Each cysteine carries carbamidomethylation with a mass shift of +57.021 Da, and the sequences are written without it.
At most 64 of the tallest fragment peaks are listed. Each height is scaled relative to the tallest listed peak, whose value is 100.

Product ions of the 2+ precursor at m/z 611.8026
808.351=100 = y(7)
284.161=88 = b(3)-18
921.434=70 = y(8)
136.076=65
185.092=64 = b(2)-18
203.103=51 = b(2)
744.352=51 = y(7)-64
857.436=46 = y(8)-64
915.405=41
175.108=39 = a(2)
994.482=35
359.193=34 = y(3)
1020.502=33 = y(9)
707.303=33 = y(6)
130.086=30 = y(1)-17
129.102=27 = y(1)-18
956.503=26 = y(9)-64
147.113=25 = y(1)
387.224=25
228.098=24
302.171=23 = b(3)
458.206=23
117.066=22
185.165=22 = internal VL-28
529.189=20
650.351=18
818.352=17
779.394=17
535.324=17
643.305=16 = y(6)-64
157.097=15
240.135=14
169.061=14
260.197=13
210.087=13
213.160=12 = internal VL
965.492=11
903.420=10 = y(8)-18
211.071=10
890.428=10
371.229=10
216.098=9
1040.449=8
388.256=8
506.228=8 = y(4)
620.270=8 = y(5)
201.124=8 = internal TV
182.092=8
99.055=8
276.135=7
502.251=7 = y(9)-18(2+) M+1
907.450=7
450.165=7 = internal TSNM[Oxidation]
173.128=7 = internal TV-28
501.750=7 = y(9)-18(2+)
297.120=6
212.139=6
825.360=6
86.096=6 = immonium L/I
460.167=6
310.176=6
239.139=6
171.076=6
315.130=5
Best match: TTVLTSNM[Oxidation]PDK, probability 0.99
Precursor mass error: -0.4 ppm
Explained intensity: 62%
Cleavages seen: 8 of 10
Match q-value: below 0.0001
Precursor neutral mass: 1221.591 Da

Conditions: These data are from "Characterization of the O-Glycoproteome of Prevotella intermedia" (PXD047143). Organism(s): Prevotella intermedia ATCC 25611 = DSM 20706. Sample details: strain: ATCC 25611. Digest: trypsin. Acquisition was done on Orbitrap Fusion Lumos.